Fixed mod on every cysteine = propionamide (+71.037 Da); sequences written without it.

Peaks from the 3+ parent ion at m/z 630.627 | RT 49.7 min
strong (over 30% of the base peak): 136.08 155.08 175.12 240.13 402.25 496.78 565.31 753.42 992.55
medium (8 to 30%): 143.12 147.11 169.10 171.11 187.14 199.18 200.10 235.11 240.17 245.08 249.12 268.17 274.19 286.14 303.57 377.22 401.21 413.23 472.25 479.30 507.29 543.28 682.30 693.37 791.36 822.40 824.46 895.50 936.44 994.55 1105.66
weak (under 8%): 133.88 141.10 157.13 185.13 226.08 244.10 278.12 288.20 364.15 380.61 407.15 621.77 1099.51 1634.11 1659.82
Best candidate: VADFTEQYNEQYGAVR
Confidence: secure
Other candidates: none found
Modifications: none
Calculated mass: 1888.8592 Da
Share of listed intensity explained: 32%
Bond coverage: 10 of 15
Observed mass: 1888.859 Da
Stretches of unproven order: V1-A2, F4-Q7, G13-A14
Matched peaks: 136.08 is imm Y, 143.12 is a2, 171.11 is b2, 175.12 is y1, 274.19 is y2, 286.14 is b3, 364.15 is DFT internal, 402.25 is y4, 407.15 is YNE internal, 565.31 is y5, 693.37 is y6, 791.36 is b7, 822.40 is y7, 936.44 is y8, 1099.51 is y9
Probably co-isolated: GPLPAAPLAAPER, 2+, precursor 630.36. Ions: 155.08 is b2, 268.17 is b3, 401.21 is y3, 472.25 is y4, 507.29 is b6, 543.28 is y5, 753.42 is y7, 824.46 is y8, 895.50 is y9, 992.55 is y10

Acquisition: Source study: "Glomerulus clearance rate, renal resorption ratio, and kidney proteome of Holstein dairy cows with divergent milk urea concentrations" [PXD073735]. Source organism: Bos taurus. Conditions of this sample: strain: German Holstein; material: kidney cortex and medulla; medium: total mixed ration, 15% crude protein. The digest was prepared with trypsin. The measurements were made on Q Exactive HF.